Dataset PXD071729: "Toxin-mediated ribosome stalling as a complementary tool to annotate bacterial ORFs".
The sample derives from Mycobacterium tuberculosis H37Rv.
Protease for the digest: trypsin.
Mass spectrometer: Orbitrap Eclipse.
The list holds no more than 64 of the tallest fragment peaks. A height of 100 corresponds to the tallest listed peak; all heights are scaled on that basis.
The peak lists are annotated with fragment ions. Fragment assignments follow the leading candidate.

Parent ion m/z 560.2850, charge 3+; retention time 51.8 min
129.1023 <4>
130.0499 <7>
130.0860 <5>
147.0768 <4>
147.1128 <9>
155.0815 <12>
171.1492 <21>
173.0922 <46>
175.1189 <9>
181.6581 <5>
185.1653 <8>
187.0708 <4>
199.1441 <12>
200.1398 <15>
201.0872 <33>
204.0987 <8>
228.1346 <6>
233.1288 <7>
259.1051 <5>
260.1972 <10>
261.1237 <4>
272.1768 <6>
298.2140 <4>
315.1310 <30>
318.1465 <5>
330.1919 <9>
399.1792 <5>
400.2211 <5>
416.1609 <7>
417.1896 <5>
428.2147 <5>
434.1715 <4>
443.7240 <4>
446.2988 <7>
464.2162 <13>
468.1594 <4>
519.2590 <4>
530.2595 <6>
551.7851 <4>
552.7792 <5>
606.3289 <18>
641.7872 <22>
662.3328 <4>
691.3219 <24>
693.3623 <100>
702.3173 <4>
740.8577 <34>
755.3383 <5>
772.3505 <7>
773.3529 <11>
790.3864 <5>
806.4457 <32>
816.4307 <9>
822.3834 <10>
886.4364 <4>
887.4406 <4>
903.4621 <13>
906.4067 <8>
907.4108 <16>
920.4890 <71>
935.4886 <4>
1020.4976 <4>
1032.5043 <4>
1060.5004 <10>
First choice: not identified
Observed mass: 1677.833 Da